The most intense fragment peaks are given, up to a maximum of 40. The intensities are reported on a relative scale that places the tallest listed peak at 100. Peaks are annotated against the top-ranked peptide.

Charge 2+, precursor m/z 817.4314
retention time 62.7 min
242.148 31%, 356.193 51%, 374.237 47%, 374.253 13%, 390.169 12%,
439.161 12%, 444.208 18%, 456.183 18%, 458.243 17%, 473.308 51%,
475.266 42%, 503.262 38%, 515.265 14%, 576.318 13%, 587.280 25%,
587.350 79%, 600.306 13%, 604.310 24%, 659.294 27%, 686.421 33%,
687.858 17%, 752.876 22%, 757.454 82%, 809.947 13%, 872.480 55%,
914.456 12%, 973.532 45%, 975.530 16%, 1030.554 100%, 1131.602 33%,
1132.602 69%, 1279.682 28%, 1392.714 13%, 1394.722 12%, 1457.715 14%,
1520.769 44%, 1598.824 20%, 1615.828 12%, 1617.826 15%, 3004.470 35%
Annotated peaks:
* 374.237 = y4
* 473.308 = y5
* 587.350 = y6
* 686.421 = y7
* 757.454 = y8
* 872.480 = y9
* 973.532 = y10
* 1030.554 = y11
* 1131.602 = y12
* 1392.714 = y14
* 1520.769 = y15
* 242.148 = b2
* 356.193 = b3
* 503.262 = b4
* 604.310 = b5
* 687.858 = y14-H2O++
* 587.280 = b5-NH3
* 475.266 = a4
* 576.318 = a5
Interpretation: LQNFTGTDAVNVGVAK (0.99)
Molecular formula: C71H116N20O24
Monoisotopic mass: 1632.8471 Da
Cleavages seen: 12 of 15

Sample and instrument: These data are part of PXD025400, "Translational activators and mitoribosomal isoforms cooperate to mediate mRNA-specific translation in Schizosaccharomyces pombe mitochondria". Origin (species): Schizosaccharomyces pombe 927. Conditions of this sample: material: mitochondria; extract: anti-cMyc immunoprecipitate. Protein digestion was performed with trypsin. Spectra were acquired on timsTOF Pro.